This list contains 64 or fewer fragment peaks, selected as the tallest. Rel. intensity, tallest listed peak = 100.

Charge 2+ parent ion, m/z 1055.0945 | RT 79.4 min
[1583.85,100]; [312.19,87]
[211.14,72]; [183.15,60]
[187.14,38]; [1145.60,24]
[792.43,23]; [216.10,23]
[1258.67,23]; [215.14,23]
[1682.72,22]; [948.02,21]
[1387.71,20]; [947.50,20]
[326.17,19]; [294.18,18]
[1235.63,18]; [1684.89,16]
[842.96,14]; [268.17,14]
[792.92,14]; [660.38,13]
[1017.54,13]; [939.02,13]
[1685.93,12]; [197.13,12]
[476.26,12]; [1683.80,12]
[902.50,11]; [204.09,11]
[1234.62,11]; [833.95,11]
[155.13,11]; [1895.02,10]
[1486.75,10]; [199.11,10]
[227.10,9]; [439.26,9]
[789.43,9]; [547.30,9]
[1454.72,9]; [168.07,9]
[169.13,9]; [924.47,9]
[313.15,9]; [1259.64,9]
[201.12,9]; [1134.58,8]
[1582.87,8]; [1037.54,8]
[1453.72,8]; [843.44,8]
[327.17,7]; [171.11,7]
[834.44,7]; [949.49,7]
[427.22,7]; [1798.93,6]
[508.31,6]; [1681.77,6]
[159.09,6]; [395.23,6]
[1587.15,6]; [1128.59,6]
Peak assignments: 155.13 is y1+, 171.11 is TP-CO internal, 183.15 is IP-CO internal, 187.14 is a2+, 197.13 is b2-H2O+, 199.11 is TP internal, 211.14 is IP internal, 215.14 is b2+, 294.18 is b3-H2O+, 312.19 is b3+, 326.17 is PVE internal, 427.22 is TPVE internal, 439.26 is PVEI internal, 476.26 is y4+, 508.31 is b5-H2O+, 547.30 is y5+, 660.38 is y6+, 789.43 is y7+, 792.43 is y14++, 833.95 is y15-H2O++, 834.44 is y15-NH3++, 842.96 is y15++, 902.50 is y8+, 939.02 is y17-H2O++, 948.02 is y17++, 1017.54 is y9+, 1128.59 is y10-NH3+, 1145.60 is y10+, 1258.67 is y11+, 1387.71 is y12+, 1583.85 is y14+, 1684.89 is y15+, 1895.02 is y17+
Putative peptide: TIPLTPVEIQDLELATGYK[+8.0142] (probable)
Modified residues: a heavy SILAC label on K19; Formula: C90[13C]6H157N19[15N]2O31; Share of listed intensity explained: 70%; Bond coverage: 14 of 18; Species: Homo sapiens; Observed mass: 2108.174 Da

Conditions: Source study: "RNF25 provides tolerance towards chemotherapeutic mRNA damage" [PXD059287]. The origin of the sample is Homo sapiens. The sample: strain: HAP1; material: cells; dose: 5 µM; time: 4 hours; extract: diGly (ubiquitin remnant) peptide enrichment. The protease used was trypsin. Run on Q Exactive Plus, fragmented with HCD.